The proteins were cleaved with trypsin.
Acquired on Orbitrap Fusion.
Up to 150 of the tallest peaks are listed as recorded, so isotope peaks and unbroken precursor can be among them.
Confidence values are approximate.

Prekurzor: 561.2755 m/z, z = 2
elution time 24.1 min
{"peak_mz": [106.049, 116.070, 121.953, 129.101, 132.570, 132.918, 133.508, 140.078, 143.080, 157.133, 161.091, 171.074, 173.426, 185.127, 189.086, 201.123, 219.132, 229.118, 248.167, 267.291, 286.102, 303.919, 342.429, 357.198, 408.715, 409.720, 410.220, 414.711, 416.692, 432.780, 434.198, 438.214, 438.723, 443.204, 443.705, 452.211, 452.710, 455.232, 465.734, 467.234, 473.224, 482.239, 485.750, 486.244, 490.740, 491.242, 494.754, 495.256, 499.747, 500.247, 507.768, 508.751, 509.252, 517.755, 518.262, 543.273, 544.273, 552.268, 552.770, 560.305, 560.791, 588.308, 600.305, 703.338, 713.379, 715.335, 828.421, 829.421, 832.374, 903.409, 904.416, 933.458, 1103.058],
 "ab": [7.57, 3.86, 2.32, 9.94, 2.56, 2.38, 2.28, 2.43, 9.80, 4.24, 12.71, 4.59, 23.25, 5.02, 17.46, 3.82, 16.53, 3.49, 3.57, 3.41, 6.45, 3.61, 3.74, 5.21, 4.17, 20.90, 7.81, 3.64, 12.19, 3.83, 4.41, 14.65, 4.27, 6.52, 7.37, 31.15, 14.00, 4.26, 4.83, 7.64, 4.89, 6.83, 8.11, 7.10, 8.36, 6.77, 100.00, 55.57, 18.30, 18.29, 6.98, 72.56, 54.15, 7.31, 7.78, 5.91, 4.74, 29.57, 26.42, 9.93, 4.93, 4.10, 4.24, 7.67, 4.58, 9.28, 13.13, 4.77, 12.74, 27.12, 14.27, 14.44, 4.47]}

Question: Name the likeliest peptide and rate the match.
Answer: STDKRDEALS (firm, 99%)

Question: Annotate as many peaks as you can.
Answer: y1 at 106.049, internal-AL-CO at 157.133, a2 at 161.091, b2-H2O at 171.074, internal-AL at 185.127, b2 at 189.086, y2-H2O at 201.123, y2 at 219.132, b3-H2O at 286.102, y7(2+) at 409.720, y7(2+) 13C at 410.220, b7(2+) at 416.692, b8-H2O(2+) at 443.204, b8-H2O(2+) 13C at 443.705, b8(2+) at 452.211, b8(2+) 13C at 452.710, y8(2+) at 467.234, b9-H2O(2+) at 499.747, b9-H2O(2+) 13C at 500.247, b9(2+) at 508.751, b9(2+) 13C at 509.252, y9(2+) at 517.755, y9(2+) 13C at 518.262, precursor-H2O(2+) at 552.268, precursor-H2O(2+) 13C at 552.770, b5 at 588.308, b6 at 703.338, b7 at 832.374, b8 at 903.409, b8 13C at 904.416, y8 at 933.458

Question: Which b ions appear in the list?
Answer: b2, b5, b6, b7, b8 and b9.

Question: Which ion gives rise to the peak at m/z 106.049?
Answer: m/z 106.049 is assigned as y1, that is, the last residue (S), charge 1+.